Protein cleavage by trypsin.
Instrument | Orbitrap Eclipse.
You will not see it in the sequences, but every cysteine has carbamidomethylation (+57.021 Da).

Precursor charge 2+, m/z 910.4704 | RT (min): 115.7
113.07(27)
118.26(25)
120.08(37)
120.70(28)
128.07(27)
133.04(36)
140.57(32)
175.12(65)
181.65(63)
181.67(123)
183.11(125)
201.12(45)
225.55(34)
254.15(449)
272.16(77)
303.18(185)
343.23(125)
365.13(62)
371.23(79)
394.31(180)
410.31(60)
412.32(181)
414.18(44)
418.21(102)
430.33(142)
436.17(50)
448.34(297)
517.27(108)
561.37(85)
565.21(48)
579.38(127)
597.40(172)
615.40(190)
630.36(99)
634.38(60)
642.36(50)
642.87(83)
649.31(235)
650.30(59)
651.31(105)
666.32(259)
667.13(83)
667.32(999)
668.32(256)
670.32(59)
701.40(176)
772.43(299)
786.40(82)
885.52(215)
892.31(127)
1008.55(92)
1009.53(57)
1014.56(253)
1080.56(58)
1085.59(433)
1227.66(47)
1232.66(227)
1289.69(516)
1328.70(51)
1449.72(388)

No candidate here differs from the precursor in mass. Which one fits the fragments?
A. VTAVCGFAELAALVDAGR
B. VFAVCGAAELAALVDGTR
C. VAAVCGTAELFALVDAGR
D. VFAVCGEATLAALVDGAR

(A)

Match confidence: secure
Explained peaks:
immonium F 120.08
immonium C(cam) 133.04
y1 175.12
b2-H2O 183.11
b2 201.12
b3-H2O 254.15
b3 272.16
y3 303.18
a4 343.23
internal-CGF 365.13
b4 371.23
y4 418.21
internal-CGFA 436.17
y5 517.27
y6 630.36
y7 701.40
y8 772.43
y9 885.52
y10 1014.56
y11 1085.59
y12 1232.66
y13 1289.69
y14 1449.72